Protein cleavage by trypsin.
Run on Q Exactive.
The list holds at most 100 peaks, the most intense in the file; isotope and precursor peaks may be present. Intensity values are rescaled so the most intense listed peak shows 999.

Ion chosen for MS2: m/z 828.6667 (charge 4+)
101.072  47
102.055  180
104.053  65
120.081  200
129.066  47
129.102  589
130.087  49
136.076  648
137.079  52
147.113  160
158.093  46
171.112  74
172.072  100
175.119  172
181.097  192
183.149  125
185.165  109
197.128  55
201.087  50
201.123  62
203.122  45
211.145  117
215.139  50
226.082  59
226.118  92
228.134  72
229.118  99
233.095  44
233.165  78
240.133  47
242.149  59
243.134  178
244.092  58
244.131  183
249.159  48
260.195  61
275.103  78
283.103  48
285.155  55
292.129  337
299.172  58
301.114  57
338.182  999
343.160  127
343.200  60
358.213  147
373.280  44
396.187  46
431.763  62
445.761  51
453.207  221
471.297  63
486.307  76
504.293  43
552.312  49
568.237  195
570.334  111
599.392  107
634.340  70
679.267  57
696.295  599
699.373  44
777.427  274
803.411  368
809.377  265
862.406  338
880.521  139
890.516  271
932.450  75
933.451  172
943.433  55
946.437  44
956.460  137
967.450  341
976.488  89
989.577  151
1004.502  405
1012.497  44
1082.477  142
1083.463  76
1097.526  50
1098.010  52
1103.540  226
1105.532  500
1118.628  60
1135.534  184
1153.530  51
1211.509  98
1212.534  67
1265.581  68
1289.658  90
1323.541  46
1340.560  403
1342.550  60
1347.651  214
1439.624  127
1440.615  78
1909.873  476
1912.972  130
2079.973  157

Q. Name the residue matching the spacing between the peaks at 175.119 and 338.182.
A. A gap of 163.063 fits tyrosine (Y), residue mass 163.063.

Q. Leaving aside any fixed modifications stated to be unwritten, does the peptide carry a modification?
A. The answer is no.

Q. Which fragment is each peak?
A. 101.072 -> immonium Q, 102.055 -> immonium E, 120.081 -> immonium F, 129.066 -> internal-GA, 136.076 -> immonium Y, 137.079 -> immonium Y isotope, 158.093 -> y_1-NH3, 171.112 -> internal-GL, 172.072 -> internal-NG, 175.119 -> y_1, 183.149 -> internal-PL-CO, 197.128 -> internal-TI-H2O, 201.123 -> internal-VE-CO, 211.145 -> internal-PL, 215.139 -> internal-TI, 226.082 -> internal-EN-H2O, 228.134 -> internal-GLG, 229.118 -> internal-VE, 242.149 -> internal-IQ, 244.092 -> internal-EN, 244.131 -> internal-DK, 275.103 -> b_2-NH3, 283.103 -> internal-ENG-H2O, 285.155 -> internal-NGL, 292.129 -> b_2, 299.172 -> internal-GLGA, 301.114 -> internal-ENG, 338.182 -> y_2, 343.160 -> internal-VEN, 343.200 -> internal-VDK, 358.213 -> internal-PLF, 396.187 -> y_6-H2O^2, 445.761 -> b_7^2, 453.207 -> y_3, 471.297 -> internal-PLFI, 486.307 -> internal-KPLF, 568.237 -> y_4, 679.267 -> y_5-NH3, 696.295 -> y_5, 777.427 -> b_6, 809.377 -> y_6, 890.516 -> b_7, 932.450 -> y_25^3, 946.437 -> y_17-H2O^2, 967.450 -> y_8, 989.577 -> b_8, 1082.477 -> y_9, 1097.526 -> y_20^2, 1118.628 -> b_9, 1153.530 -> y_21-NH3^2, 1211.509 -> y_10, 1323.541 -> y_11-NH3, 1340.560 -> y_11, 1439.624 -> y_12, 1440.615 -> y_12 isotope, 1909.873 -> y_17, 2079.973 -> y_19

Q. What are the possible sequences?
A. YQKPLFIVENGLGAVDKVEEDGTIQDDYR
Probability: 0.99

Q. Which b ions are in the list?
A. b2, b6, b7, b8 and b9.

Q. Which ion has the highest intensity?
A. The signal at m/z 338.182 is annotated y_2: the last 2 residues (YR), charge 1+.